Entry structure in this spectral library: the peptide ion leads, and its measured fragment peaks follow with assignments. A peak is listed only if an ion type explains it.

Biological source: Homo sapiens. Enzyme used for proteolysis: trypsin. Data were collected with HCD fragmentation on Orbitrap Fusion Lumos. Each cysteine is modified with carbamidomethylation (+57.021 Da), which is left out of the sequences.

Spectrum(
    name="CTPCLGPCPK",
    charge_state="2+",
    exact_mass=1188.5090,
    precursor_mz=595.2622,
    peaks=[
    (129.103,42,"y1-H2O"),
    (130.086,9,"y1-NH3"),
    (133.043,10,"a1"),
    (147.113,21,"y1"),
    (226.155,6,"y2-H2O"),
    (234.091,43,"a2"),
    (244.165,17,"y2"),
    (262.086,17,"b2"),
    (315.112,7,"int GPC"),
    (371.174,6,"int PCL"),
    (428.200,7,"int PCLG"),
    (464.723,46,"y8++"),
    (501.251,12,"y4"),
    (558.272,33,"y5"),
    (671.357,28,"y6"),
    (685.276,8,"int PCLGPC"),
    (831.387,27,"y7"),
    (928.439,100,"y8")
]
)
Posterior probability: 0.99